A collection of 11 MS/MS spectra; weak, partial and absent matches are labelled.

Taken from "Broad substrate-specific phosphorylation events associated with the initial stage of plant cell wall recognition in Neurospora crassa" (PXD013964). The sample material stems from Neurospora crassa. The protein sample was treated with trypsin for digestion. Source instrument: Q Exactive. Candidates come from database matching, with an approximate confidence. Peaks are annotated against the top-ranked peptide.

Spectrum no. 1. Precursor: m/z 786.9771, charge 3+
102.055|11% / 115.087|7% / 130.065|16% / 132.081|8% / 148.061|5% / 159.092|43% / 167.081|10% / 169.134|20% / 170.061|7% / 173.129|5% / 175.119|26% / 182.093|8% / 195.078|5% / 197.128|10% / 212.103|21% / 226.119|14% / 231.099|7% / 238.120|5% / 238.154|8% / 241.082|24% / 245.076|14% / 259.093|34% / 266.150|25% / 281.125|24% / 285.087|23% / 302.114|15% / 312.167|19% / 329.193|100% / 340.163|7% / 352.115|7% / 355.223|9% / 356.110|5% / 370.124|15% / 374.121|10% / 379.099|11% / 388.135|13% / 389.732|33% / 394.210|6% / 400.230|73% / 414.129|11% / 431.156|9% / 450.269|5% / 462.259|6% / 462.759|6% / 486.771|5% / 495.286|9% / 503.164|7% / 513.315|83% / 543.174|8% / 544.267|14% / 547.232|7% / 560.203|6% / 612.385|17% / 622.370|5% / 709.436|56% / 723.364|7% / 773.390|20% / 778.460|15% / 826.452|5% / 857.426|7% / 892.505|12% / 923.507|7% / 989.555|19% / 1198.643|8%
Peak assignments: 175.119: y1 | 329.193: y3 | 400.230: y4 | 513.315: y5 | 612.385: y6 | 709.436: y7 | 355.223: y7^2 | 544.267: y10^2 | 302.114: b2 | 431.156: b3 | 560.203: b4 | 312.167: y3-NH3 | 778.460: y8-H3PO4 | 389.732: y8-H3PO4^2 | 892.505: y9-H3PO4 | 989.555: y10-H3PO4 | 169.134: internal PV-CO | 197.128: internal PV | 212.103: internal PN | 226.119: internal APG | 231.099: internal EE-CO | 241.082: internal EE-H2O | 245.076: internal DE | 259.093: internal EE | 356.110: internal DEE-H2O | 370.124: internal EEE-H2O | 374.121: internal DEE | 379.099: internal PNS[+79.9663] | 388.135: internal EEE | 503.164: internal DEEE | 102.055: imm. E | 159.092: imm. W
Possible sequences:
- WDEEEEESS[+79.9663]APNS[+79.9663]PVLAPGR: 0.65
- WDEEEEES[+79.9663]SAPNS[+79.9663]PVLAPGR: 0.35

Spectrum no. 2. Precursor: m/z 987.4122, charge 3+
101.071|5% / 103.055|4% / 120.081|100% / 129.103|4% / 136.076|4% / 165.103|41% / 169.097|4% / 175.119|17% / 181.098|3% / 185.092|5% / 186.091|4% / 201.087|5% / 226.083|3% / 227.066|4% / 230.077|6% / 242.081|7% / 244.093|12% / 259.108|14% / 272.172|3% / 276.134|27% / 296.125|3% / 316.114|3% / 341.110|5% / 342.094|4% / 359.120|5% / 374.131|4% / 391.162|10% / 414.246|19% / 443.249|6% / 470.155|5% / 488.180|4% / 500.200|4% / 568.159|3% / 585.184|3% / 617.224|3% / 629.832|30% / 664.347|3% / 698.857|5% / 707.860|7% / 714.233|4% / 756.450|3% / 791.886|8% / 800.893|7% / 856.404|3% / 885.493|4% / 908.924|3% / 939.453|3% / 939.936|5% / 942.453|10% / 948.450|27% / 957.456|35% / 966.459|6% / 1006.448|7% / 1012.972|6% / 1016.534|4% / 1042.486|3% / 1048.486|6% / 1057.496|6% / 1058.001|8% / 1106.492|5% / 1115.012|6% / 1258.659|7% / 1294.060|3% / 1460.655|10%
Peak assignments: 175.119: y1 | 414.246: y4 | 756.450: y7 | 885.493: y8 | 443.249: y8^2 | 1258.659: y11 | 629.832: y11^2 | 1006.448: y18^2 | 1106.492: y20^2 | 276.134: b2 | 391.162: b3 | 664.347: y12-H3PO4^2 | 707.860: y13-H3PO4^2 | 800.893: y15-H3PO4^2 | 908.924: y17-H3PO4^2 | 957.456: y18-H3PO4^2 | 1057.496: y20-H3PO4^2 | 1115.012: y21-H3PO4^2 | 1294.060: y24-H3PO4^2 | 259.108: b2-NH3 | 374.131: b3-NH3 | 488.180: b4-NH3 | 617.224: b5-NH3 | 169.097: internal PA | 185.092: internal PS | 201.087: internal AE | 230.077: internal DN | 244.093: internal QD | 316.114: internal EDA | 341.110: internal DNE-H2O | 359.120: internal DNE | 500.200: internal PSEGE | 101.071: imm. Q | 120.081: imm. F | 1058.001: y20-H3PO4^2 13C
Possible sequences:
- FQDNEDAEPSEGESS[+79.9663]PFEEVSRPAAR: 0.95

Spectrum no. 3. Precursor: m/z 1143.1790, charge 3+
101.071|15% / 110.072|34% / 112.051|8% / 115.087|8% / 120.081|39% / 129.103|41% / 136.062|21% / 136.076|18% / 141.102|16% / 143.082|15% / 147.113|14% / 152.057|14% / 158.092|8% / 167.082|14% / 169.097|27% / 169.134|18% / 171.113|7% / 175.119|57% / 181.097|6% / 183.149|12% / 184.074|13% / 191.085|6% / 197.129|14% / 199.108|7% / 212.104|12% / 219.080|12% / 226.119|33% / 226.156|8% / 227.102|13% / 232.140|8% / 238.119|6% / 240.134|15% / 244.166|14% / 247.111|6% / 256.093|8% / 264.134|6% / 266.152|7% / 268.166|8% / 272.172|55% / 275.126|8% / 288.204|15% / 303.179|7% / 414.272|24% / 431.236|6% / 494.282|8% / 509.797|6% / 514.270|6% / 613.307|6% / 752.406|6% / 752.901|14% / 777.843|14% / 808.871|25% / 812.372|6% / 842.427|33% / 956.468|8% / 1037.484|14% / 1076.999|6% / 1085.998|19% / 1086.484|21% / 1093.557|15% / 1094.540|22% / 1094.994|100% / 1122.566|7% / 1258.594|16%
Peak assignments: 175.119: y1 | 232.140: y2 | 303.179: y3 | 431.236: y4 | 842.427: y7 | 956.468: y8 | 1258.594: y11 | 219.080: b2 | 158.092: y1-NH3 | 191.085: a2 | 101.071: imm. Q | 110.072: imm. H | 120.081: imm. F
Possible sequences:
- SMTS[+79.9663]GTFS[+79.9663]PPHIISAPTTPVSSQNPQWQAGR: 0.15
- SMTSGTFS[+79.9663]PPHIISAPTT[+79.9663]PVSSQNPQWQAGR: 0.10
- SMT[+79.9663]SGTFS[+79.9663]PPHIISAPTTPVSSQNPQWQAGR: 0.05
- SMTSGTFS[+79.9663]PPHIIS[+79.9663]APTTPVSSQNPQWQAGR: 0.05
- anything else: 0.65

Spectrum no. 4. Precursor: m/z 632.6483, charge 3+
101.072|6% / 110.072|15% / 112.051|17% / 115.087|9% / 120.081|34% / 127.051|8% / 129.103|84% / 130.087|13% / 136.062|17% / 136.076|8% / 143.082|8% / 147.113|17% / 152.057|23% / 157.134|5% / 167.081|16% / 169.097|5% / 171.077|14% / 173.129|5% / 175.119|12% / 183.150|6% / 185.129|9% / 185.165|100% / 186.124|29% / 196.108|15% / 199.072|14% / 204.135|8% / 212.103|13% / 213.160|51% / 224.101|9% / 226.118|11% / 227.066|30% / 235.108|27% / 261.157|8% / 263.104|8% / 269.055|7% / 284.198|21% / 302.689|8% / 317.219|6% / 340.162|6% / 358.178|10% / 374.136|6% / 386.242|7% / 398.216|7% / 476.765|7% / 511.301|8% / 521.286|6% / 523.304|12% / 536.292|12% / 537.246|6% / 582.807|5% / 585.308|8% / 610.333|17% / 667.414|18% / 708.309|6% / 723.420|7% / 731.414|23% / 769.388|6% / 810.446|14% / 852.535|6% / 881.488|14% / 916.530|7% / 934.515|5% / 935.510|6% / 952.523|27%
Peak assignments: 147.113: y1 | 261.157: y2 | 731.414: y6 | 916.530: y8 | 269.055: b2 | 129.103: y1-H2O | 130.087: y1-NH3 | 667.414: y6-CH4SO | 852.535: y8-CH4SO | 171.077: b2-H3PO4 | 582.807: b12-H3PO4^2 | 101.072: imm. Q
Possible sequences:
- TS[+79.9663]PNQASTIGKPLM[+15.9949]INK: 0.70
- T[+79.9663]SPNQASTIGKPLM[+15.9949]INK: 0.10
- anything else: 0.20

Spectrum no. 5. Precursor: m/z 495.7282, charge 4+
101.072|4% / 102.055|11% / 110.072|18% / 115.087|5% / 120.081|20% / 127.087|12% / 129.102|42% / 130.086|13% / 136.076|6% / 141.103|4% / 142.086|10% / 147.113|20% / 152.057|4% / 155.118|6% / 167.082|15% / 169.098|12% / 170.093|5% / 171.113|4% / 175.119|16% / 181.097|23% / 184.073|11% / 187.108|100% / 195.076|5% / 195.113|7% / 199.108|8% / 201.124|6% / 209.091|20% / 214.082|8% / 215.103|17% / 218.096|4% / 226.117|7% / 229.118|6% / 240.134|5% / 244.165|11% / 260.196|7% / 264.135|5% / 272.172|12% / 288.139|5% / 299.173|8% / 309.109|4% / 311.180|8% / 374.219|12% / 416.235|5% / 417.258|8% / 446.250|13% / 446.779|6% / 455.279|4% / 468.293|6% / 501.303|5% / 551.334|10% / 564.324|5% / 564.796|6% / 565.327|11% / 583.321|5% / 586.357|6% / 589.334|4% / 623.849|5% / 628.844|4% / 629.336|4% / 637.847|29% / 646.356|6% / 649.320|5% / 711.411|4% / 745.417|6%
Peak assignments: 147.113: y1 | 260.196: y2 | 468.293: y4 | 583.321: y5 | 195.113: y5^3 | 711.411: y6 | 215.103: b2 | 129.102: y1-H2O | 130.086: y1-NH3 | 589.334: y11-H3PO4^2 | 187.108: a2 | 102.055: imm. E | 110.072: imm. H
Possible sequences:
- DVEPPS[+79.9663]PT[+79.9663]ASKKDAHIK: 0.50
- DVEPPS[+79.9663]PTAS[+79.9663]KKDAHIK: 0.40

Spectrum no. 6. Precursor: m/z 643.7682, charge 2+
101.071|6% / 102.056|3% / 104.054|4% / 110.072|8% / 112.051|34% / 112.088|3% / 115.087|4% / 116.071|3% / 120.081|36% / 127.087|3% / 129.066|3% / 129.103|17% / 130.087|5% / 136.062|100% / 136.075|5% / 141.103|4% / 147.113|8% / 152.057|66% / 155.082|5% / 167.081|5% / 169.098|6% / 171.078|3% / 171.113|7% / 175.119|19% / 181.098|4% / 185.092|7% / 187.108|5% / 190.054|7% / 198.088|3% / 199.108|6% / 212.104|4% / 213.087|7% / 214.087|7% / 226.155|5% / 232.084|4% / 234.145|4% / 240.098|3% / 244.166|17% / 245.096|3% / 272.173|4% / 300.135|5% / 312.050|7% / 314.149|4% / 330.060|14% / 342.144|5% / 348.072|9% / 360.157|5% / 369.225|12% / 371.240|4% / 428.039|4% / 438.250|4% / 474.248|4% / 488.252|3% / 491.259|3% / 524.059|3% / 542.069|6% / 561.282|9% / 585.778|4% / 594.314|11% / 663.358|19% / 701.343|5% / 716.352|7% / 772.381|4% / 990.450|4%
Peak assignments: 175.119: y1 | 474.248: y4 | 716.352: y8 | 198.088: b2-H3PO4 | 101.071: a1 | 104.054: imm. M | 112.088: imm. R-NH3 | 120.081: imm. F
Possible sequences:
- QS[+79.9663]FQGGGAPAMR: 0.65
- anything else: 0.35

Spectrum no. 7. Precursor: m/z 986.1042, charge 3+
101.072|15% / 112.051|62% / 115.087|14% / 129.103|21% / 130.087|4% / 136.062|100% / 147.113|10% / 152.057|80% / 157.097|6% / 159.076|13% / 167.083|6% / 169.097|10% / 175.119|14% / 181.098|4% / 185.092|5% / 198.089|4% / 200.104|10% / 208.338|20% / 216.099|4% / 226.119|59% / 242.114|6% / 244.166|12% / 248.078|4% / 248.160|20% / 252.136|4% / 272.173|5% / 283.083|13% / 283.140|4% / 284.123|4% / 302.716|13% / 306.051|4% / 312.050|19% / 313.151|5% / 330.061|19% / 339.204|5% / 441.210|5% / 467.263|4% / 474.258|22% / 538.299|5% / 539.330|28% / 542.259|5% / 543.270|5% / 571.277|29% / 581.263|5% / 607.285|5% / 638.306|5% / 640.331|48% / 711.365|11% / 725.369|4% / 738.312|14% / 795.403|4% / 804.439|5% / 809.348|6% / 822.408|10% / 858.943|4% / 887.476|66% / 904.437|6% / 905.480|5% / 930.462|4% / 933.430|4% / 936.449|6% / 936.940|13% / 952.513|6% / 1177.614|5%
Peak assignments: 147.113: y1 | 248.160: y2 | 474.258: y4 | 738.312: y6 | 809.348: y7 | 638.306: y11^2 | 159.076: b2 | 216.099: b3 | 313.151: b4 | 441.210: b5 | 542.259: b6 | 129.103: y1-H2O | 130.087: y1-NH3 | 640.331: y6-H3PO4 | 711.365: y7-H3PO4 | 952.513: y9-H3PO4 | 581.263: y10-NH3^2 | 1177.614: y11-H3PO4 | 198.089: b3-H2O | 283.140: internal GPQ | 339.204: internal PQI | 467.263: internal PQIQ | 538.299: internal PQIQA | 101.072: imm. Q
Possible sequences:
- TGGPQTTS[+79.9663]PAAQSTASASPQIQAPS[+79.9663]PETK: 0.45
- TGGPQTTSPAAQSTASAS[+79.9663]PQIQAPS[+79.9663]PETK: 0.25
- TGGPQTT[+79.9663]SPAAQSTASASPQIQAPS[+79.9663]PETK: 0.10
- TGGPQTTSPAAQSTAS[+79.9663]ASPQIQAPS[+79.9663]PETK: 0.05
- anything else: 0.15

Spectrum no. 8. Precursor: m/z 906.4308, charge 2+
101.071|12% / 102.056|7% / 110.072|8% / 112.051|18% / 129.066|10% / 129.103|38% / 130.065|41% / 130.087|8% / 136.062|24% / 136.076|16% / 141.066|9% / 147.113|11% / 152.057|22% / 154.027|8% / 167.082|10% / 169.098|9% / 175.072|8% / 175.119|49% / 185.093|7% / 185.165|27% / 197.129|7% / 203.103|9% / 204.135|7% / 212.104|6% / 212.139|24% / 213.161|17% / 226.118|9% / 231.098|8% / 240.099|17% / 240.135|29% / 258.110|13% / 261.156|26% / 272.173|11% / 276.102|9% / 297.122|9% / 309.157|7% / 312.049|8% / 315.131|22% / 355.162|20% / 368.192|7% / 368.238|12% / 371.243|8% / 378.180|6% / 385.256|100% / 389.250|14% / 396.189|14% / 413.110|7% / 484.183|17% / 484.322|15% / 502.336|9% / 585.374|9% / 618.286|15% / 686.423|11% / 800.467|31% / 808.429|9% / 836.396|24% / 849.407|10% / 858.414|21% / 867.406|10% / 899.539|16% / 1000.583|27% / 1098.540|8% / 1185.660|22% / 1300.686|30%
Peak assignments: 175.119: y1 | 385.256: y3 | 484.322: y4 | 585.374: y5 | 686.423: y6 | 800.467: y7 | 899.539: y8 | 1000.583: y9 | 1185.660: y11 | 1300.686: y12 | 175.072: b2 | 413.110: b4 | 258.110: b3-H3PO4 | 315.131: b4-H3PO4 | 101.071: imm. Q
Possible sequences:
- SST[+79.9663]GVDGQTVNTTVPIR: 0.75
- SS[+79.9663]TGVDGQTVNTTVPIR: 0.15
- S[+79.9663]STGVDGQTVNTTVPIR: 0.10

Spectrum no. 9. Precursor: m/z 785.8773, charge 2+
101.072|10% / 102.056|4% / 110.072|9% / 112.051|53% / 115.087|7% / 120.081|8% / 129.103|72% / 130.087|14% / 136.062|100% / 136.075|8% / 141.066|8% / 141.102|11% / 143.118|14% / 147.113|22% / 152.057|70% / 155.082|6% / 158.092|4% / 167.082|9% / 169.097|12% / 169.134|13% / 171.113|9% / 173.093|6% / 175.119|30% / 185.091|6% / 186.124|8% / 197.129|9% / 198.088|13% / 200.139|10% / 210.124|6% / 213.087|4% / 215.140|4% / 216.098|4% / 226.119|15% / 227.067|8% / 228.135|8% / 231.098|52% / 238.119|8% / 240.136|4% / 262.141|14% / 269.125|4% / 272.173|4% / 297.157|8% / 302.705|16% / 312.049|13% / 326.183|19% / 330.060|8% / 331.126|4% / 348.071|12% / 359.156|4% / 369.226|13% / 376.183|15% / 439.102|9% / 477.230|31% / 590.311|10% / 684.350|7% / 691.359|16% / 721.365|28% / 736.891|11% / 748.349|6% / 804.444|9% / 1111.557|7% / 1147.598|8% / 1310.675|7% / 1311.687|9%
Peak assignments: 147.113: y1 | 262.141: y2 | 376.183: y3 | 477.230: y4 | 590.311: y5 | 691.359: y6 | 804.444: y7 | 1147.598: y10 | 129.103: y1-H2O | 130.087: y1-NH3 | 359.156: y3-NH3 | 748.349: y13-H2O^2 | 141.066: b2-H3PO4 | 198.088: b3-H3PO4 | 326.183: b4-H3PO4 | 736.891: precursor-H3PO4^2 | 331.126: internal TND | 101.072: imm. Q
Possible sequences:
- GT[+79.9663]GKTNQITITNDK: 0.75
- GTGKT[+79.9663]NQITITNDK: 0.20

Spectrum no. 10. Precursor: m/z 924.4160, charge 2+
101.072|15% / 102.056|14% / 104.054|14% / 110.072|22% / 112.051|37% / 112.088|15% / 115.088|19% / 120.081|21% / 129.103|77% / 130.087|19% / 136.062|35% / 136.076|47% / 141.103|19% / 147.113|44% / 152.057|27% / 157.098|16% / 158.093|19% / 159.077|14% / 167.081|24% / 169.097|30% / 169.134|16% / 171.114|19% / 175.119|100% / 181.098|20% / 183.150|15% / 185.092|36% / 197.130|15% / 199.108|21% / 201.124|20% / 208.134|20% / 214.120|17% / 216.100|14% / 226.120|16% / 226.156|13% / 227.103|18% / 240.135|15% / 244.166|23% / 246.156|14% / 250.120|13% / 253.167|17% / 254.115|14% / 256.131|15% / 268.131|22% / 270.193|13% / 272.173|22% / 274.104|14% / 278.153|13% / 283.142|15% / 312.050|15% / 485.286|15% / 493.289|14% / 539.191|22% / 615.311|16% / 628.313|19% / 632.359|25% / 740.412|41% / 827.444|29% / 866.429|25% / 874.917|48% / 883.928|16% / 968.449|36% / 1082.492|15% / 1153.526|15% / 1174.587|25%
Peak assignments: 147.113: y1 | 628.313: y6 | 968.449: y9 | 1082.492: y10 | 1153.526: y11 | 129.103: y1-H2O | 130.087: y1-NH3 | 199.108: b2-NH3 | 101.072: imm. Q | 110.072: imm. H
Possible sequences:
- KSS[+79.9663]VNVANPDQHGDATK: 0.50
- KS[+79.9663]SVNVANPDQHGDATK: 0.40

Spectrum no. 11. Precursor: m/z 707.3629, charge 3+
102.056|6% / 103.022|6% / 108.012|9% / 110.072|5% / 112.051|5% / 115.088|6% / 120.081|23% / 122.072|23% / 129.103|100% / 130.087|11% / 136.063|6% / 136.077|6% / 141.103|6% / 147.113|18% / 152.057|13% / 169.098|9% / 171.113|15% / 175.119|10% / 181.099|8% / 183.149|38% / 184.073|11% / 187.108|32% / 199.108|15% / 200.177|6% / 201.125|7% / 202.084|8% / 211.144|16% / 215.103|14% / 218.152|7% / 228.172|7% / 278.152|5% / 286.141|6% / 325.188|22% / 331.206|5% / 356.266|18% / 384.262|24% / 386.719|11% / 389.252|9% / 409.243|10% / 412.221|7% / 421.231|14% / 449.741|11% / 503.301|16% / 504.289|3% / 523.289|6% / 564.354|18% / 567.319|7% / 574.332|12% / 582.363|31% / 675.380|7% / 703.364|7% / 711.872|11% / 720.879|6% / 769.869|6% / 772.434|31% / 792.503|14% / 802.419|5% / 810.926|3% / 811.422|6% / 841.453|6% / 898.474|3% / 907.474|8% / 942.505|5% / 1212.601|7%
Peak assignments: 147.113: y1 | 389.252: y4 | 503.301: y5 | 574.332: y6 | 675.380: y7 | 772.434: y8 | 386.719: y8^2 | 769.869: y15^2 | 228.172: b2 | 384.262: b4 | 582.363: b6 | 792.503: b8 | 129.103: y1-H2O | 130.087: y1-NH3 | 841.453: y9-H3PO4 | 421.231: y9-H3PO4^2 | 942.505: y10-H3PO4 | 720.879: y15-H3PO4^2 | 211.144: b2-NH3 | 564.354: b6-H2O | 331.206: b7-H2O^2 | 200.177: a2 | 356.266: a4 | 325.188: internal PIN | 409.243: internal PTPI | 412.221: internal PINS | 523.289: internal PTPIN
Possible sequences:
- KVGVPTPINSSTS[+79.9663]PTANGGKK: 0.98